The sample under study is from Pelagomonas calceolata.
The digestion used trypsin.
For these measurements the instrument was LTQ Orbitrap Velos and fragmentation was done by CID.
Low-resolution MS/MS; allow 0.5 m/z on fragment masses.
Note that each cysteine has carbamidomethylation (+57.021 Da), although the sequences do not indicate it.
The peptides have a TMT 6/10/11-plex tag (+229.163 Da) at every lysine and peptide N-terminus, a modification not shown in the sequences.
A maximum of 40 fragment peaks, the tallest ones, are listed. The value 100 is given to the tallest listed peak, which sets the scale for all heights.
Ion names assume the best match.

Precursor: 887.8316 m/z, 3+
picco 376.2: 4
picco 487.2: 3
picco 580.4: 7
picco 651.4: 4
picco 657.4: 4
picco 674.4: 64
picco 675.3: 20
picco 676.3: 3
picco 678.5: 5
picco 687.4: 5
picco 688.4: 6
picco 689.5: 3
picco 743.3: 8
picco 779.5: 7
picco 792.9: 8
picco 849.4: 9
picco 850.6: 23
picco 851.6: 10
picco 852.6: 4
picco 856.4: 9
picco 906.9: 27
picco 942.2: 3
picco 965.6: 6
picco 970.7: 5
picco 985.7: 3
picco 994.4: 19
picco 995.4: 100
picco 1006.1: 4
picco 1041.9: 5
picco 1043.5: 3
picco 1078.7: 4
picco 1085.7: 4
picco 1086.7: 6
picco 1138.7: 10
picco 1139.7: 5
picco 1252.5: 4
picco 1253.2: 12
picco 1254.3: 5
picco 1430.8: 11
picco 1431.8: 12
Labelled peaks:
y3: 580.4
y4: 651.4
y6: 779.5
y7: 850.6
y8: 965.6
y9: 1078.7
y16^2: 994.4
b5: 674.4
b10^2: 678.5
b13^2: 849.4
b14^2: 906.9
b15^2: 942.2
b16^2: 970.7
b17^2: 1006.1
y16-H2O^2: 985.7
y18-H2O^2: 1086.7
b5-NH3: 657.4
b12^2 or y20^3: 792.9
b5+i: 675.3
y7+i: 851.6
Assignment: GNASDPGGLKEVLDAGAAGFK, confident
Modifications: only the fixed ones
Molecular formula: C109[13C]12H196N27[15N]3O36
Monoisotopic mass: 2660.4742 Da
Matched intensity: 52%
Cleavages seen: 9 of 20
Protein's organism: Pelagomonas calceolata
Precursor neutral mass: 2660.473 Da